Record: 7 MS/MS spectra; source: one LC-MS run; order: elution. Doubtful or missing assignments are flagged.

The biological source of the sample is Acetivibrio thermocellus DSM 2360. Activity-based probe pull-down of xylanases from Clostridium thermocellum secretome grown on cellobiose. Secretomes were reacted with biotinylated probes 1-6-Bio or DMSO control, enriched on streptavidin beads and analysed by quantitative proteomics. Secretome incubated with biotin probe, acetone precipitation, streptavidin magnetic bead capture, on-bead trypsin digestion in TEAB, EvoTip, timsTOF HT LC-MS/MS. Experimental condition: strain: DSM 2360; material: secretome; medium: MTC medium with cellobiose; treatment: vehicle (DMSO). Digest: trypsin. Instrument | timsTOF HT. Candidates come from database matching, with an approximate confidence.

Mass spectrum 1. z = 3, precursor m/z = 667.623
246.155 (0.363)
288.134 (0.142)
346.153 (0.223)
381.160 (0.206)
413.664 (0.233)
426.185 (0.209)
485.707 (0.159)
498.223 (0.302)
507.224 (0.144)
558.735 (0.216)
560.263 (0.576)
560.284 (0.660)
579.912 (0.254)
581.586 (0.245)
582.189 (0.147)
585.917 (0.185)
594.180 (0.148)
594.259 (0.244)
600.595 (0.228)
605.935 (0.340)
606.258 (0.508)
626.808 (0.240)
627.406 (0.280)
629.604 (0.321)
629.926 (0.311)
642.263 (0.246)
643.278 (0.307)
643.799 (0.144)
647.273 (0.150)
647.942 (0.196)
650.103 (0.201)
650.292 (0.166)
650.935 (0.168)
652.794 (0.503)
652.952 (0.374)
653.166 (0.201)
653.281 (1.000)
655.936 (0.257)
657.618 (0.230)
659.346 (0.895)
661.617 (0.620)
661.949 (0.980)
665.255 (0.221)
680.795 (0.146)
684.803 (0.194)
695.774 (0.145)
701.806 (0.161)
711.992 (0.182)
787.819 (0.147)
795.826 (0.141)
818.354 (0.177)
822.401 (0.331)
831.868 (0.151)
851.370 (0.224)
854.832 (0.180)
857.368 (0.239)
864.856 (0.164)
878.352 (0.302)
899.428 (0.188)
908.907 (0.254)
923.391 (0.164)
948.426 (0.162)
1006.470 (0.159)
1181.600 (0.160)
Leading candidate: no confident match

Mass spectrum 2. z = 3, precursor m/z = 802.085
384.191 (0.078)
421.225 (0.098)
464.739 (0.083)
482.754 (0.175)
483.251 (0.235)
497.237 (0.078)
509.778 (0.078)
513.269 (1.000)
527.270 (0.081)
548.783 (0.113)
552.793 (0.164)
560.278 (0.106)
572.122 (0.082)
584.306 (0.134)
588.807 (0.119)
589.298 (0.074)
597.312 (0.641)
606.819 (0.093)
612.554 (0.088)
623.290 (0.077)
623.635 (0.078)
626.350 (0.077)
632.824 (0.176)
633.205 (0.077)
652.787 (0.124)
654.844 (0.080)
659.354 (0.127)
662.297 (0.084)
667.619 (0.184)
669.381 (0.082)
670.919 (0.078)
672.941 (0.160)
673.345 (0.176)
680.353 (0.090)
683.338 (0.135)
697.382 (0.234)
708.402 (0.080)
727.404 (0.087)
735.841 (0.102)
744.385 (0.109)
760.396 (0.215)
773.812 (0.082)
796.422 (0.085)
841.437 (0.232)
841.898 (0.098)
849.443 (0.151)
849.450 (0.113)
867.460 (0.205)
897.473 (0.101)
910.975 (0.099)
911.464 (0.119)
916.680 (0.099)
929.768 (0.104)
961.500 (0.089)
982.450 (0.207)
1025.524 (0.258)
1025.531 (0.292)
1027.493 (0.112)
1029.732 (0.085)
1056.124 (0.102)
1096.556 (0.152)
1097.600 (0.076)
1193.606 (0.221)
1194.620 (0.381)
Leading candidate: SAPQVTLSTPSAAPAPSPAPAQETK
ID confidence: almost certain
Mods: none
Matched intensity: 58%
Order not shown by the fragments: S1-Q4, S8-T9, P10-A12, P20-K25
Assignments:
384.191 → b4
421.225 → y8 2+
464.739 → y9 2+
483.251 → b5
513.269 → y10 2+
548.783 → y11 2+
584.306 → b6
588.807 → y12-NH3 2+
597.312 → y12 2+
626.350 → internal-PQVTLS
632.824 → y13 2+
659.354 → y14-H2O 2+
673.345 → y6
680.353 → b7-NH3
697.382 → b7
744.385 → y7
760.396 → y16 2+
796.422 → p-NH3 3+
841.437 → y8
867.460 → b9-H2O
910.975 → y19 2+
911.464 → y9-NH3
961.500 → y20 2+
1025.524 → y10
1096.556 → y11
1193.606 → y12
1194.620 → b13-NH3

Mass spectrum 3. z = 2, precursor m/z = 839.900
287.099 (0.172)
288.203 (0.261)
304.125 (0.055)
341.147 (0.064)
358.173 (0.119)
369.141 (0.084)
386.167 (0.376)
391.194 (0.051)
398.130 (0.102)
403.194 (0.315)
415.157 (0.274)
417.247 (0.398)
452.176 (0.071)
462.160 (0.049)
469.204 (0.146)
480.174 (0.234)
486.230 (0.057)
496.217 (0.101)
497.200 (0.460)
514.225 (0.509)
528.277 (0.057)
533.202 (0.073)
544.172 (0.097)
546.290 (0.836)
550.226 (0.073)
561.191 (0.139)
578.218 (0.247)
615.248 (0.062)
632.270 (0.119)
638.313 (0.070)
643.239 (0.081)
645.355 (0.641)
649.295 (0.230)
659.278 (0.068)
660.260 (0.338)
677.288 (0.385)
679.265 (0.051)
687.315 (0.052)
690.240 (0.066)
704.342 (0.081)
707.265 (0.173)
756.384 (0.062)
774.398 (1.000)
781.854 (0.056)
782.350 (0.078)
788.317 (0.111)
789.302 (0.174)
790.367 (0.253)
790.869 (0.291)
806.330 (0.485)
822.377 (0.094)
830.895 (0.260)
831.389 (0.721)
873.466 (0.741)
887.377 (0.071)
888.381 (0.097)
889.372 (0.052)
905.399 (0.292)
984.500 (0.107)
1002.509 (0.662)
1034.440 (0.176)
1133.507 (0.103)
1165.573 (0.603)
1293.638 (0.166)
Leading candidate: VN[Deamidated]GNQYEVEVEEIR
ID confidence: almost certain
Mods: deamidation on N2
Matched intensity: 82%
Order not shown by the fragments: N2-G3, I13-R14
Assignments:
287.099 → internal-N[Deamidated]GN
288.203 → y2
358.173 → a4
369.141 → b4-NH3
386.167 → b4
415.157 → internal-N[Deamidated]GNQ
417.247 → y3
486.230 → a5
496.217 → b5-H2O
497.200 → b5-NH3
514.225 → b5
528.277 → y4-H2O
546.290 → y4
638.313 → y10-H2O 2+
645.355 → y5
649.295 → a6
659.278 → b6-H2O
660.260 → b6-NH3
677.288 → b6
704.342 → y11 2+
756.384 → y6-H2O
774.398 → y6
781.854 → y13-NH3 2+
782.350 → y13-NH3 2+ isotope
788.317 → b7-H2O
789.302 → b7-NH3
790.367 → y13 2+
790.869 → y13 2+ isotope
806.330 → b7
830.895 → p-H2O 2+
831.389 → p-NH3 2+
873.466 → y7
888.381 → b8-NH3
905.399 → b8
984.500 → y8-H2O
1002.509 → y8
1034.440 → b9
1133.507 → b10
1165.573 → y9
1293.638 → y10

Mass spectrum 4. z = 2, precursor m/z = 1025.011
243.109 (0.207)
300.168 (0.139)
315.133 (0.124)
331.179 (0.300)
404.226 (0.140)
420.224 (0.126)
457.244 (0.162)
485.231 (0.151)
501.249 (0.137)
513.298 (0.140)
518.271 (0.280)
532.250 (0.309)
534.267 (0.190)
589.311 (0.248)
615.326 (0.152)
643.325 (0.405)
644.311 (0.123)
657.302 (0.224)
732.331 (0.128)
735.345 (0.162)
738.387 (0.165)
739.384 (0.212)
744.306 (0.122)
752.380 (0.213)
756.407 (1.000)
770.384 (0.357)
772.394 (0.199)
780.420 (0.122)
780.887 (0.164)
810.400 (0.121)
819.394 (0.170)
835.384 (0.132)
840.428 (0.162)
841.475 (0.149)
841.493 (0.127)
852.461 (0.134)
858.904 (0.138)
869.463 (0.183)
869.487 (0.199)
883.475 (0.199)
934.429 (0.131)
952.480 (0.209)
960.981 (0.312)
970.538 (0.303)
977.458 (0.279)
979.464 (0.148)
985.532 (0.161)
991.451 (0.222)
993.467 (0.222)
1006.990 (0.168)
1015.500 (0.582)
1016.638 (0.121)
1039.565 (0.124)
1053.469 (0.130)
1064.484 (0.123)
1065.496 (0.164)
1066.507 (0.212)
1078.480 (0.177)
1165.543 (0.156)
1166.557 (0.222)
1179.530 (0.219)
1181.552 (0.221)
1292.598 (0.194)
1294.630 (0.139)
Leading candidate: unknown

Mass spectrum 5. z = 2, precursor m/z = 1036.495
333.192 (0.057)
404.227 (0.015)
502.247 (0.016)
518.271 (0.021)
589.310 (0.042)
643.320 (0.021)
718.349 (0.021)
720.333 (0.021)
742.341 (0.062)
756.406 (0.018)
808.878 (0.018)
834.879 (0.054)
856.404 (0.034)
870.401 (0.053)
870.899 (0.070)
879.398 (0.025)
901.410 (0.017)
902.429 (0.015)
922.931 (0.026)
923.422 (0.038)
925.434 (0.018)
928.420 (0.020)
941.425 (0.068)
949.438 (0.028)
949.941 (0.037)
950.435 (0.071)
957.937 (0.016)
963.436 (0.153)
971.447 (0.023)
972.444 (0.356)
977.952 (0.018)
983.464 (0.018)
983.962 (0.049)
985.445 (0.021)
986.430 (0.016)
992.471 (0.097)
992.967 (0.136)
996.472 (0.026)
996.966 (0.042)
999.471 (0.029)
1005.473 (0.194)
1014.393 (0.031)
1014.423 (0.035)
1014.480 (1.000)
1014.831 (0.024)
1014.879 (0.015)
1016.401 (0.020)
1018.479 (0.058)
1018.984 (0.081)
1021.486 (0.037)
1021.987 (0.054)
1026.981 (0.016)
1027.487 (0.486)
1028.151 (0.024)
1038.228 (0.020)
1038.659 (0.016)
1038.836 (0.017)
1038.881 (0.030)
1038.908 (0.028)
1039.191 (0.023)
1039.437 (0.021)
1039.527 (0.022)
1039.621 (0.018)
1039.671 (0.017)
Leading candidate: INTQWLLTSGTTEANAWK with a potassium ion in place of a proton (+37.956 Da) (unlocalised)
ID confidence: about even
Assignments:
333.192 → y2
404.227 → y3
518.271 → y4
589.310 → y5
643.320 → b5
756.406 → b6
922.931 → y16 2+
971.447 → y17-NH3 2+
1027.487 → p-H2O 2+

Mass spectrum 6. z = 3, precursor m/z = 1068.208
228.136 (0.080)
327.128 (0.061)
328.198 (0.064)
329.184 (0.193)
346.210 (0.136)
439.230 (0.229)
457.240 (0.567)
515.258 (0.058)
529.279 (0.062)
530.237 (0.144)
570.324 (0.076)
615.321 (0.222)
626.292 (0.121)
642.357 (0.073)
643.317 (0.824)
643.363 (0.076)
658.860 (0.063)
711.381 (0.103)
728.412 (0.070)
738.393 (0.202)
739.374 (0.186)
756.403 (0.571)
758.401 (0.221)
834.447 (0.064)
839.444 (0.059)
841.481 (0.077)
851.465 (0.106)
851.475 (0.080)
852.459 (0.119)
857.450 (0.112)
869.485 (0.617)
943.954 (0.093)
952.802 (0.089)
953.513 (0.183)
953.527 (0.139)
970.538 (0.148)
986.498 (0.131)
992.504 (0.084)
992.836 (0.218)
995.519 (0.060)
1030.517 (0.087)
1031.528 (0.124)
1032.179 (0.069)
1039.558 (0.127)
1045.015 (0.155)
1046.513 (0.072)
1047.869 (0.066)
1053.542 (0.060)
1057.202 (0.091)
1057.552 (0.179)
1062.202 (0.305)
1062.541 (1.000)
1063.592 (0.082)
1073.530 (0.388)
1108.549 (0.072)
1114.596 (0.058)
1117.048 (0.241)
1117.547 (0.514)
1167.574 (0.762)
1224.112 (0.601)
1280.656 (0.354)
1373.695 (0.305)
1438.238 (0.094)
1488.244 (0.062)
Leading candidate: no peptide assigned

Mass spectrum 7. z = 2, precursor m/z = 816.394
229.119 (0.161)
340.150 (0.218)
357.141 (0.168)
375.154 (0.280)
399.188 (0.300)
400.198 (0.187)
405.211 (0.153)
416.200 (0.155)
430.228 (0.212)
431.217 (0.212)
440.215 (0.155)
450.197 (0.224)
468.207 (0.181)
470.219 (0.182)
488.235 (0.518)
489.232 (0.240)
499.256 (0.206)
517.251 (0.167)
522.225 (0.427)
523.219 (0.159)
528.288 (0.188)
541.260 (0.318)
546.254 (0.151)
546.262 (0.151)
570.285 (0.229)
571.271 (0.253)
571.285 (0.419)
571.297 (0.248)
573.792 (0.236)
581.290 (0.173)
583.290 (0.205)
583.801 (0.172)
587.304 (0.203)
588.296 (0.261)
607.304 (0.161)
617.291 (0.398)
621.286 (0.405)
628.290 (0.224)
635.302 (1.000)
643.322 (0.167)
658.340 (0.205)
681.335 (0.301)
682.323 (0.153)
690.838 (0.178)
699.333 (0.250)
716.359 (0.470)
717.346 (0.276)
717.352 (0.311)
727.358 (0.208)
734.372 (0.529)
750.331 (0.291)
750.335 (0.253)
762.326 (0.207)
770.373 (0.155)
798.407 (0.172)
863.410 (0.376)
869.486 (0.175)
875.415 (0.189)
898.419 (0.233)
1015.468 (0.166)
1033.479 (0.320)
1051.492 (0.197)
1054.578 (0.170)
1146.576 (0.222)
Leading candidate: IDTSAFVESTLQSAY
ID confidence: almost certain
Mods: none
Matched intensity: 40%
Order not shown by the fragments: I1-D2, T3-A5, S9-T10, S13-Y15
Assignments:
229.119 → b2
340.150 → y3
375.154 → internal-DTSA
399.188 → b4-H2O
405.211 → internal-SAFV
430.228 → internal-STLQ
450.197 → y4-H2O
468.207 → y4
470.219 → b5-H2O
488.235 → b5
581.290 → y5
607.304 → a6
617.291 → b6-H2O
635.302 → b6
716.359 → b7-H2O
734.372 → b7
863.410 → b8
898.419 → y8
1033.479 → b10-H2O
1051.492 → b10
1146.576 → b11-H2O